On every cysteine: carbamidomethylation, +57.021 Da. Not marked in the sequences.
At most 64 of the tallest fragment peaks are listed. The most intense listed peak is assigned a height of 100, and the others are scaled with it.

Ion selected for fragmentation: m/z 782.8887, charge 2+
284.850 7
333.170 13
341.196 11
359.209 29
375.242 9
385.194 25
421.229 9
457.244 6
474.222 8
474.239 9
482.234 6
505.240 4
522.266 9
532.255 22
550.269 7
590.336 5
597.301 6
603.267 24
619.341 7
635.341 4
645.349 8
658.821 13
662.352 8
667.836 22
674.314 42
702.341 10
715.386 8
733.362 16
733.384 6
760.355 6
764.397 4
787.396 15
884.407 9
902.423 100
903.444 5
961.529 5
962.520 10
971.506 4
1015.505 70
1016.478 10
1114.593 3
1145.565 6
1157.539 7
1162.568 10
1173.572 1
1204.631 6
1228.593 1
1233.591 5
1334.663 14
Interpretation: VMTAFLDIAEDPSR (confidence 99%)
Modifications: none
Molecular formula: C68H109N17O23S
Calculated mass: 1563.7603 Da
Matched intensity: 73%
Cleavages seen: 11 of 13
Source protein: Uncharacterized protein (CHLRE_12g490650v5, A8ILQ0)
Residues: 172-185
Organism: Chlamydomonas reinhardtii
Neutral mass: 1563.763 Da
Order taken from the database: P12-R14
Fragment annotation:
284.850 7 ?
333.170 13 ?
341.196 11 y3-H2O
359.209 29 y3
375.242 9 ?
385.194 25 b4-H2O
421.229 9 ?
457.244 6 ?
474.222 8 ?
474.239 9 y4
482.234 6 ?
505.240 4 ?
522.266 9 ?
532.255 22 b5-H2O
550.269 7 b5
590.336 5 ?
597.301 6 ?
603.267 24 y5
619.341 7 ?
635.341 4 ?
645.349 8 b6-H2O
658.821 13 y12-H2O(2+)
662.352 8 ?
667.836 22 y12(2+)
674.314 42 y6
702.341 10 ?
715.386 8 ?
733.362 16 y13(2+)
733.384 6 ?
760.355 6 b7-H2O
764.397 4 ?
787.396 15 y7
884.407 9 y8-H2O
902.423 100 y8
903.444 5 ?
961.529 5 ?
962.520 10 b9
971.506 4 ?
1015.505 70 y9
1016.478 10 ?
1114.593 3 ?
1145.565 6 y10-NH3
1157.539 7 ?
1162.568 10 y10
1173.572 1 ?
1204.631 6 ?
1228.593 1 ?
1233.591 5 y11
1334.663 14 y12

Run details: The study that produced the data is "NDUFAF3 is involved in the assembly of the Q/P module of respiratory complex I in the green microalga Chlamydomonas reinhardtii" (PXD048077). organism=Chlamydomonas reinhardtii. Enzyme: trypsin. The instrument was Q Exactive.